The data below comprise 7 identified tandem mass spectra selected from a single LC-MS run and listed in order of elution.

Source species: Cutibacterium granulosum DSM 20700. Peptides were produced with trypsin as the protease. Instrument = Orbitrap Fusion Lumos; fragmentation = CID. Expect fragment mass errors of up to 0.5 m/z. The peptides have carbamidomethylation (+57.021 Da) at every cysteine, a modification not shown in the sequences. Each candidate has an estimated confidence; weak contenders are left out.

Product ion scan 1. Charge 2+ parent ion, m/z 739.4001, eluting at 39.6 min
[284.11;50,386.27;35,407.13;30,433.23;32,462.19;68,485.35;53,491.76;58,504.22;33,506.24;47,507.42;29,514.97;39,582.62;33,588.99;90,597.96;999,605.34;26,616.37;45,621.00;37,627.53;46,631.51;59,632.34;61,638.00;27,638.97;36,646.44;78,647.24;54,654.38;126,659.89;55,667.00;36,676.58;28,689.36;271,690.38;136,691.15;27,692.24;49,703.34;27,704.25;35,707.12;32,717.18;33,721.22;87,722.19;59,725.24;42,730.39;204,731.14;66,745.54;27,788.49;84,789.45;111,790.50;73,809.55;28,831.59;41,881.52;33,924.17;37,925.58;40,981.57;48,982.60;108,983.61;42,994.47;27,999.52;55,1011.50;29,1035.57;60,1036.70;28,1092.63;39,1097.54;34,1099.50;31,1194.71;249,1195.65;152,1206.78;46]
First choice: VAIPDGHVGFVNPR, probability 0.99
Modified residues: none | Bond coverage: 11 of 13 | Organism: Cutibacterium granulosum | Order taken from the database: V1-A2, P13-R14
Peak identities:
[284.11;50 <?>,386.27;35 <y3>,407.13;30 <?>,433.23;32 <?>,462.19;68 <?>,485.35;53 <y4>,491.76;58 <y9^2>,504.22;33 <?>,506.24;47 <?>,507.42;29 <?>,514.97;39 <?>,582.62;33 <?>,588.99;90 <y11-H2O^2>,597.96;999 <y11^2>,605.34;26 <?>,616.37;45 <?>,621.00;37 <?>,627.53;46 <?>,631.51;59 <?>,632.34;61 <y5>,638.00;27 <?>,638.97;36 <?>,646.44;78 <?>,647.24;54 <?>,654.38;126 <y12^2>,659.89;55 <?>,667.00;36 <?>,676.58;28 <?>,689.36;271 <y6>,690.38;136 <?>,691.15;27 <?>,692.24;49 <?>,703.34;27 <?>,704.25;35 <?>,707.12;32 <?>,717.18;33 <?>,721.22;87 <?>,722.19;59 <?>,725.24;42 <?>,730.39;204 <prec-H2O^2>,731.14;66 <?>,745.54;27 <?>,788.49;84 <y7>,789.45;111 <b8>,790.50;73 <b8 M+1>,809.55;28 <?>,831.59;41 <?>,881.52;33 <?>,924.17;37 <?>,925.58;40 <y8>,981.57;48 <?>,982.60;108 <y9>,983.61;42 <y9 M+1>,994.47;27 <?>,999.52;55 <?>,1011.50;29 <?>,1035.57;60 <?>,1036.70;28 <?>,1092.63;39 <b11>,1097.54;34 <y10>,1099.50;31 <?>,1194.71;249 <y11>,1195.65;152 <y11 M+1>,1206.78;46 <b12>]

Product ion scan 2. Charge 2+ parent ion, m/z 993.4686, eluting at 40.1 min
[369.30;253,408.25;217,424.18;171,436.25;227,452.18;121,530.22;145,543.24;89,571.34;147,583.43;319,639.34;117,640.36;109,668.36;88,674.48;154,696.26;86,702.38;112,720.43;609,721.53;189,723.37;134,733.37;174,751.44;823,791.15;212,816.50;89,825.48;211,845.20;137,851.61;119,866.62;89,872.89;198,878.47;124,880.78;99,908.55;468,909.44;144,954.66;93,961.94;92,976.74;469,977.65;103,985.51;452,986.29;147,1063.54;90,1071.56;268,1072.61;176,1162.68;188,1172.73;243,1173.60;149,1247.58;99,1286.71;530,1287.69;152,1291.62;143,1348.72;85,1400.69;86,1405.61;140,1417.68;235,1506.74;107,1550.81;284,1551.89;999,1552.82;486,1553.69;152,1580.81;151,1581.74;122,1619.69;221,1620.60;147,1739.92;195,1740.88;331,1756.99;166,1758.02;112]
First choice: GQLHPYEGNYSTYLDTK, probability 0.90
Modified residues: none | Bond coverage: 4 of 16 | Organism: Cutibacterium granulosum | Order taken from the database: G1-H4, P5-Y6, G8-T12, Y13-K17
Peak identities:
[369.30;253 <?>,408.25;217 <a4>,424.18;171 <?>,436.25;227 <b4>,452.18;121 <?>,530.22;145 <?>,543.24;89 <?>,571.34;147 <?>,583.43;319 <?>,639.34;117 <y5>,640.36;109 <?>,668.36;88 <a6>,674.48;154 <b12^2>,696.26;86 <b6>,702.38;112 <?>,720.43;609 <?>,721.53;189 <?>,723.37;134 <y6-NH3>,733.37;174 <?>,751.44;823 <?>,791.15;212 <?>,816.50;89 <?>,825.48;211 <b7>,845.20;137 <?>,851.61;119 <?>,866.62;89 <?>,872.89;198 <?>,878.47;124 <?>,880.78;99 <?>,908.55;468 <?>,909.44;144 <?>,954.66;93 <?>,961.94;92 <?>,976.74;469 <?>,977.65;103 <?>,985.51;452 <?>,986.29;147 <?>,1063.54;90 <?>,1071.56;268 <?>,1072.61;176 <?>,1162.68;188 <?>,1172.73;243 <?>,1173.60;149 <?>,1247.58;99 <?>,1286.71;530 <?>,1287.69;152 <?>,1291.62;143 <?>,1348.72;85 <?>,1400.69;86 <?>,1405.61;140 <?>,1417.68;235 <?>,1506.74;107 <?>,1550.81;284 <y13>,1551.89;999 <?>,1552.82;486 <?>,1553.69;152 <?>,1580.81;151 <?>,1581.74;122 <?>,1619.69;221 <?>,1620.60;147 <?>,1739.92;195 <?>,1740.88;331 <?>,1756.99;166 <?>,1758.02;112 <?>]

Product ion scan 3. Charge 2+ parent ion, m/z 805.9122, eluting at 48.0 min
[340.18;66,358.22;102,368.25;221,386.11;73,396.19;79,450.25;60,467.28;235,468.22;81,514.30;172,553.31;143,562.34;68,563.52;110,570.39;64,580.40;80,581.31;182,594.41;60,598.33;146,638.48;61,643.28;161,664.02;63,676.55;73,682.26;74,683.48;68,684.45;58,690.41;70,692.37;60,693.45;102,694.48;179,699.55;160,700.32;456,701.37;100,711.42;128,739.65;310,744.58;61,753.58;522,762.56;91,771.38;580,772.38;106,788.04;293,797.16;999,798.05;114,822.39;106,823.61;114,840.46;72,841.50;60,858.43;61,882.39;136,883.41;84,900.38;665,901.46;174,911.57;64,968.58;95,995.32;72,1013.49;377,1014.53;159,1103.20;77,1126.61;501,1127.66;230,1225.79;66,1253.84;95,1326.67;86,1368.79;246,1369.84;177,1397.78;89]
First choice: NVATVLLEAGERDHS, probability 0.99
Modified residues: none | Bond coverage: 12 of 14 | Order taken from the database: N1-V2, T4-V5
Peak identities:
[340.18;66 <y3-H2O>,358.22;102 <y3 or a4>,368.25;221 <b4-H2O>,386.11;73 <?>,396.19;79 <?>,450.25;60 <?>,467.28;235 <b5-H2O>,468.22;81 <?>,514.30;172 <y4>,553.31;143 <?>,562.34;68 <?>,563.52;110 <?>,570.39;64 <a6>,580.40;80 <b6-H2O>,581.31;182 <b6-NH3>,594.41;60 <?>,598.33;146 <b6>,638.48;61 <?>,643.28;161 <y5>,664.02;63 <y12^2>,676.55;73 <?>,682.26;74 <y6-H2O>,683.48;68 <?>,684.45;58 <?>,690.41;70 <y13-H2O^2>,692.37;60 <?>,693.45;102 <b7-H2O>,694.48;179 <b7-NH3>,699.55;160 <y13^2>,700.32;456 <y6>,701.37;100 <y6 M+1>,711.42;128 <b7>,739.65;310 <?>,744.58;61 <?>,753.58;522 <b14^2>,762.56;91 <?>,771.38;580 <y7>,772.38;106 <y7 M+1>,788.04;293 <?>,797.16;999 <prec-H2O^2>,798.05;114 <?>,822.39;106 <?>,823.61;114 <?>,840.46;72 <b8>,841.50;60 <?>,858.43;61 <?>,882.39;136 <y8-H2O>,883.41;84 <?>,900.38;665 <y8>,901.46;174 <y8 M+1>,911.57;64 <b9>,968.58;95 <b10>,995.32;72 <?>,1013.49;377 <y9>,1014.53;159 <y9 M+1>,1103.20;77 <?>,1126.61;501 <y10>,1127.66;230 <y10 M+1>,1225.79;66 <?>,1253.84;95 <b12>,1326.67;86 <y12>,1368.79;246 <b13>,1369.84;177 <b13 M+1>,1397.78;89 <y13>]

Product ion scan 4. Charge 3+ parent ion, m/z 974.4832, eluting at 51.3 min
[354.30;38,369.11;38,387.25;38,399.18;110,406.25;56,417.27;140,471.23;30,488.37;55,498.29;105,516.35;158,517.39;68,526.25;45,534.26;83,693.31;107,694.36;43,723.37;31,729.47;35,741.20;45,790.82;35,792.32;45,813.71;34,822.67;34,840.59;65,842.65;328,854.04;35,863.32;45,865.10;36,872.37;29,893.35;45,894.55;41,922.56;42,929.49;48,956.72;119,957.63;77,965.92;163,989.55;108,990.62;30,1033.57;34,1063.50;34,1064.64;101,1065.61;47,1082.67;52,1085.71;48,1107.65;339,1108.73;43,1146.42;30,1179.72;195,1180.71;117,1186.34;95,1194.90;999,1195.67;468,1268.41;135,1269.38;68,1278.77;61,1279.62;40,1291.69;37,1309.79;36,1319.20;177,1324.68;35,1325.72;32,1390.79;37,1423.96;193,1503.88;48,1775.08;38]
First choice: VSVTFPGAVTQHSGSSTVDGNTVTWTSAK, probability 0.90
Modified residues: none | Bond coverage: 9 of 28 | Organism: Cutibacterium granulosum | Order taken from the database: V1-T4, G7-T17, G20-T22, T24-W25, T26-K29
Peak identities:
[354.30;38 <?>,369.11;38 <?>,387.25;38 <b4>,399.18;110 <?>,406.25;56 <y4>,417.27;140 <?>,471.23;30 <?>,488.37;55 <?>,498.29;105 <?>,516.35;158 <b5-H2O>,517.39;68 <b5-H2O M+1>,526.25;45 <?>,534.26;83 <b5>,693.31;107 <y6>,694.36;43 <y6 M+1>,723.37;31 <?>,729.47;35 <?>,741.20;45 <?>,790.82;35 <?>,792.32;45 <y7>,813.71;34 <?>,822.67;34 <b17^2>,840.59;65 <?>,842.65;328 <?>,854.04;35 <?>,863.32;45 <?>,865.10;36 <?>,872.37;29 <b18^2>,893.35;45 <?>,894.55;41 <?>,922.56;42 <?>,929.49;48 <b19^2>,956.72;119 <?>,957.63;77 <?>,965.92;163 <?>,989.55;108 <y9-H2O>,990.62;30 <?>,1033.57;34 <?>,1063.50;34 <?>,1064.64;101 <y10>,1065.61;47 <?>,1082.67;52 <?>,1085.71;48 <?>,1107.65;339 <?>,1108.73;43 <?>,1146.42;30 <y23^2>,1179.72;195 <y11>,1180.71;117 <y11 M+1>,1186.34;95 <?>,1194.90;999 <y24^2>,1195.67;468 <?>,1268.41;135 <y25^2>,1269.38;68 <?>,1278.77;61 <y12>,1279.62;40 <y12 M+1>,1291.69;37 <?>,1309.79;36 <?>,1319.20;177 <?>,1324.68;35 <?>,1325.72;32 <?>,1390.79;37 <?>,1423.96;193 <?>,1503.88;48 <?>,1775.08;38 <?>]

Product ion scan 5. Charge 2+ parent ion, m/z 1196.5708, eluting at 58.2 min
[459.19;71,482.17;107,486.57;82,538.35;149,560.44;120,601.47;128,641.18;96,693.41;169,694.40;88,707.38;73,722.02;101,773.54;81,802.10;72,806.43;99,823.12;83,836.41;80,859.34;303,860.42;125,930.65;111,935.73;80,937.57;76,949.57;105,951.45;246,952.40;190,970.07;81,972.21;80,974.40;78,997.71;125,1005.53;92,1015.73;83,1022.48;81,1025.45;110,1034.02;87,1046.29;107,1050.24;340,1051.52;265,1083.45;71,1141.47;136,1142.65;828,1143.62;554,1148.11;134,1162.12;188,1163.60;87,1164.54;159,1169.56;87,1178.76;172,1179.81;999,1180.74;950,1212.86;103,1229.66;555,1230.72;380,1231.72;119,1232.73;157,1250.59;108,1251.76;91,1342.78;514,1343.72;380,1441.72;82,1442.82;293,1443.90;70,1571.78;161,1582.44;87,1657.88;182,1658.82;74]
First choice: VDYIDESEVLSPADYANHINK, probability 0.90
Modified residues: none | Bond coverage: 7 of 20 | Organism: Cutibacterium granulosum | Order taken from the database: V1-E6, S7-E8, P12-A13, Y15-K21
Peak identities:
[459.19;71 <?>,482.17;107 <?>,486.57;82 <?>,538.35;149 <?>,560.44;120 <?>,601.47;128 <?>,641.18;96 <?>,693.41;169 <?>,694.40;88 <?>,707.38;73 <a6>,722.02;101 <?>,773.54;81 <?>,802.10;72 <?>,806.43;99 <?>,823.12;83 <?>,836.41;80 <?>,859.34;303 <y7>,860.42;125 <y7 M+1>,930.65;111 <?>,935.73;80 <?>,937.57;76 <?>,949.57;105 <?>,951.45;246 <b8>,952.40;190 <b8 M+1>,970.07;81 <?>,972.21;80 <?>,974.40;78 <y8>,997.71;125 <?>,1005.53;92 <?>,1015.73;83 <?>,1022.48;81 <a9>,1025.45;110 <?>,1034.02;87 <?>,1046.29;107 <?>,1050.24;340 <?>,1051.52;265 <?>,1083.45;71 <?>,1141.47;136 <?>,1142.65;828 <y10>,1143.62;554 <y10 M+1>,1148.11;134 <?>,1162.12;188 <?>,1163.60;87 <b10>,1164.54;159 <?>,1169.56;87 <?>,1178.76;172 <?>,1179.81;999 <?>,1180.74;950 <?>,1212.86;103 <?>,1229.66;555 <y11>,1230.72;380 <y11 M+1>,1231.72;119 <?>,1232.73;157 <?>,1250.59;108 <b11>,1251.76;91 <b11 M+1>,1342.78;514 <y12>,1343.72;380 <y12 M+1>,1441.72;82 <y13>,1442.82;293 <?>,1443.90;70 <?>,1571.78;161 <?>,1582.44;87 <?>,1657.88;182 <y15>,1658.82;74 <y15 M+1>]

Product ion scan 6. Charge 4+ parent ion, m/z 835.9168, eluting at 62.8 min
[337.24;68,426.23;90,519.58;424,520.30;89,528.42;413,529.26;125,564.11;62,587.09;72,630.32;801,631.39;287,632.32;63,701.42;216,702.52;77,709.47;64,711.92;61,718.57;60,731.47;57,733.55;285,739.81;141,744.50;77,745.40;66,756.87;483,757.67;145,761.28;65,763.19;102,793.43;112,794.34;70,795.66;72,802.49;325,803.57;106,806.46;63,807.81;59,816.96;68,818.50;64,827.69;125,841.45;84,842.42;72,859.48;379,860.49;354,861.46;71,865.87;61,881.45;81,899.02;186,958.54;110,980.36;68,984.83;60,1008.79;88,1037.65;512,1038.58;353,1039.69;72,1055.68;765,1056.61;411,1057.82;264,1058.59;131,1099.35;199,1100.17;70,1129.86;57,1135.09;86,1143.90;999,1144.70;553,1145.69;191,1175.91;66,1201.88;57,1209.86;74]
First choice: FEDDMSKPVSEVMTHAPLVTAPVGTAPSDALK, probability 0.90
Modified residues: none | Bond coverage: 6 of 31 | Organism: Cutibacterium granulosum | Order taken from the database: F1-A21, P27-K32
Peak identities:
[337.24;68 <?>,426.23;90 <?>,519.58;424 <?>,520.30;89 <?>,528.42;413 <y11^2>,529.26;125 <?>,564.11;62 <?>,587.09;72 <?>,630.32;801 <y6>,631.39;287 <y6 M+1>,632.32;63 <?>,701.42;216 <y7>,702.52;77 <y7 M+1>,709.47;64 <?>,711.92;61 <?>,718.57;60 <?>,731.47;57 <?>,733.55;285 <?>,739.81;141 <?>,744.50;77 <?>,745.40;66 <?>,756.87;483 <?>,757.67;145 <?>,761.28;65 <?>,763.19;102 <?>,793.43;112 <?>,794.34;70 <?>,795.66;72 <?>,802.49;325 <y8>,803.57;106 <y8 M+1>,806.46;63 <?>,807.81;59 <?>,816.96;68 <?>,818.50;64 <?>,827.69;125 <?>,841.45;84 <y9-H2O>,842.42;72 <?>,859.48;379 <y9>,860.49;354 <?>,861.46;71 <?>,865.87;61 <?>,881.45;81 <?>,899.02;186 <?>,958.54;110 <y10>,980.36;68 <?>,984.83;60 <?>,1008.79;88 <?>,1037.65;512 <?>,1038.58;353 <?>,1039.69;72 <?>,1055.68;765 <y11>,1056.61;411 <y11 M+1>,1057.82;264 <?>,1058.59;131 <?>,1099.35;199 <?>,1100.17;70 <?>,1129.86;57 <?>,1135.09;86 <?>,1143.90;999 <b21^2>,1144.70;553 <?>,1145.69;191 <?>,1175.91;66 <?>,1201.88;57 <?>,1209.86;74 <?>]

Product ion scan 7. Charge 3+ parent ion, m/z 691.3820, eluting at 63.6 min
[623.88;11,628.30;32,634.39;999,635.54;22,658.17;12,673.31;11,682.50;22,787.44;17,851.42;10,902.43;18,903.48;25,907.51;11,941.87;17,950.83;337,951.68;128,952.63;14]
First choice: TAPTEEVVATGLEAAKPFIK, probability 0.90
Modified residues: none | Bond coverage: 2 of 19 | Organism: Cutibacterium granulosum | Order taken from the database: T1-A2, P3-L12, E13-K20
Peak identities:
[623.88;11 <?>,628.30;32 <?>,634.39;999 <y18^3>,635.54;22 <?>,658.17;12 <?>,673.31;11 <?>,682.50;22 <?>,787.44;17 <?>,851.42;10 <?>,902.43;18 <?>,903.48;25 <y8>,907.51;11 <?>,941.87;17 <?>,950.83;337 <y18^2>,951.68;128 <?>,952.63;14 <?>]